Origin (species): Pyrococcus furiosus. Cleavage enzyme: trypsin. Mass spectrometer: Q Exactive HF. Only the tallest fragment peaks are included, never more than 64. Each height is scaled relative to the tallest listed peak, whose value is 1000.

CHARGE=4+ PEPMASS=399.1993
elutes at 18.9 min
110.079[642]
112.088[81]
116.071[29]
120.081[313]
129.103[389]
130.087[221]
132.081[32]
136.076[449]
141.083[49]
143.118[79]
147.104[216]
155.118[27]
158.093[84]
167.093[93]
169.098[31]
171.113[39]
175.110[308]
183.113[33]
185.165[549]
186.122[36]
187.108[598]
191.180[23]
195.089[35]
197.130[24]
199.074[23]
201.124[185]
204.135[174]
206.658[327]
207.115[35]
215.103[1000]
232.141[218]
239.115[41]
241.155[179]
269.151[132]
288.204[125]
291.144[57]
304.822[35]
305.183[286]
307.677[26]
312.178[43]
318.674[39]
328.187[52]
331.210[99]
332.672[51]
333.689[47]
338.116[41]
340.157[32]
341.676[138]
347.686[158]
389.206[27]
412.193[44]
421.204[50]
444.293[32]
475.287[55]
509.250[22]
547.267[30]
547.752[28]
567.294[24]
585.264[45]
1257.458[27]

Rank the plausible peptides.
- HTGREIM(ox)YDGITGK: high

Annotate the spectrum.
112.09 is imm. R-NH3, 129.10 is y1-H2O, 130.09 is y1-NH3, 136.08 is imm. Y, 186.12 is y2-H2O, 187.11 is y2-NH3, 201.12 is y4-NH3²⁺, 204.14 is y2, 239.12 is b2, 291.14 is b5²⁺, 305.18 is y3, 347.69 is b6²⁺, 421.20 is b7²⁺, 475.29 is y5

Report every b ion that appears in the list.
b2, b5, b6 and b7.

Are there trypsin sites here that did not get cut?
1 in total, after R4.